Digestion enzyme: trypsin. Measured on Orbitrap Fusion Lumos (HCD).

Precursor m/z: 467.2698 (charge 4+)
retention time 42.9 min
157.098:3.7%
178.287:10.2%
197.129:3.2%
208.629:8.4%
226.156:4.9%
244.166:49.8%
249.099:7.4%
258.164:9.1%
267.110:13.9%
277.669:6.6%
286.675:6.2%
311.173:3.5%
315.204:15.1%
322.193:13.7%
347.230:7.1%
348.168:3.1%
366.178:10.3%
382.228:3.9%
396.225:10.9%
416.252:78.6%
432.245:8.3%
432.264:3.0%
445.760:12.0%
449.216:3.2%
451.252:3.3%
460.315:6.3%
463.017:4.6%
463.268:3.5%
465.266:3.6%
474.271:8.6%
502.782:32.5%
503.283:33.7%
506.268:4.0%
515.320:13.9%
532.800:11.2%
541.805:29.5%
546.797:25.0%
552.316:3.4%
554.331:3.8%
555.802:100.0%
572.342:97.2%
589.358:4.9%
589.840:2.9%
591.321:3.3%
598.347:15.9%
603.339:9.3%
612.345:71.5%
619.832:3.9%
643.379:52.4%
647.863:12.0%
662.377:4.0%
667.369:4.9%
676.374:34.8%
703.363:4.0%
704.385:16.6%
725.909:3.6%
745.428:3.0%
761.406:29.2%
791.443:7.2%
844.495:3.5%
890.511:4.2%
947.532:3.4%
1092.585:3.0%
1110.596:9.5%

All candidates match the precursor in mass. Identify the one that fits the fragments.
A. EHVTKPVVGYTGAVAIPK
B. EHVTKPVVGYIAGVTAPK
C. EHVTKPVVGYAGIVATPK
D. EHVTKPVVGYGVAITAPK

B
b and y ions with a match: 11 for A, 26 for B, 20 for C and 15 for D.

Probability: 99%
Annotated peaks:
157.10,internal VG
197.13,internal PV
208.63,y4++
226.16,y2-H2O+
244.17,y2+
249.10,b2-H2O+
258.16,y5++
267.11,b2+
277.67,y6-H2O++
286.68,y6++
315.20,y3+
322.19,y7++
348.17,b3-H2O+
366.18,b3+
396.23,b7++
416.25,y4+
432.25,b12+++
445.76,b8++
449.22,b4-H2O+
451.25,b13+++
463.02,precursor-NH3++++
463.27,precursor-NH3++++ iso1
465.27,b9-H2O++
474.27,b9++
515.32,y5+
546.80,b10-H2O++
554.33,y6-H2O+
555.80,b10++
572.34,y6+
603.34,b11-H2O++
612.35,b11++
643.38,y7+
647.86,b12++
667.37,b13-H2O++
676.37,b13++
725.91,b14++
791.44,b7+
890.51,b8+
947.53,b9+
1092.59,b10-H2O+
1110.60,b10+
Further peaks fit a co-eluting peptide: VKHPSEIVNVGDEITVK (4+), giving y3+ 347.23, y4+ 460.32, y5+ 589.36, y6+ 704.39, y7+ 761.41